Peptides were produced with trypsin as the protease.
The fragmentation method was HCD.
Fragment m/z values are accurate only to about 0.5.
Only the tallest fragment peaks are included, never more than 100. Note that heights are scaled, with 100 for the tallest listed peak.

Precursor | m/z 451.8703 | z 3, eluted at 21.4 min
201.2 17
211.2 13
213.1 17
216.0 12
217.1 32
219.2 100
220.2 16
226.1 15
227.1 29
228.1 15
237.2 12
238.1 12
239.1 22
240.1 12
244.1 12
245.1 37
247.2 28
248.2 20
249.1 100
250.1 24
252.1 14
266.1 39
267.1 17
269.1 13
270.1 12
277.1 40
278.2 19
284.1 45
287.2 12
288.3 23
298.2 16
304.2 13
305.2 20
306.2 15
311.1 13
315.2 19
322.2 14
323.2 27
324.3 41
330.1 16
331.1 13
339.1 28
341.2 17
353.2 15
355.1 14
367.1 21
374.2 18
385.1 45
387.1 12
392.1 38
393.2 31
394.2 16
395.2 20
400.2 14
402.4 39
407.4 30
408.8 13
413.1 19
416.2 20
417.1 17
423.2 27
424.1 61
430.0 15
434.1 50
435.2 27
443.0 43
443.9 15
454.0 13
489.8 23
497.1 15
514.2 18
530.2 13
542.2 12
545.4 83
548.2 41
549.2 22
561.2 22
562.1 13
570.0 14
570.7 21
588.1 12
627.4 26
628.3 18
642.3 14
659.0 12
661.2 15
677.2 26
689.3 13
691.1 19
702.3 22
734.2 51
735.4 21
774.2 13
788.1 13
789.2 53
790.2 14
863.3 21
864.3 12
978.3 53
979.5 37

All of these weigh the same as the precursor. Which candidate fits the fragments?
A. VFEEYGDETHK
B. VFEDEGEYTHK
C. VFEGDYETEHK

Choice B, VFEDEGEYTHK.

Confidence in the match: 99%
Assignments: 219.2 [a2]; 247.2 [b2]; 266.1 [y2-H2O]; 284.1 [y2]; 339.1 [y5(2+) or b6(2+)]; 367.1 [y3-H2O]; 385.1 [y3]; 489.8 [y8(2+)]; 530.2 [y4-H2O]; 548.2 [y4]; 677.2 [b6 or y5]; 734.2 [y6]; 735.4 [y6+i]; 863.3 [y7]; 864.3 [y7+i]; 978.3 [y8]; 979.5 [y8+i]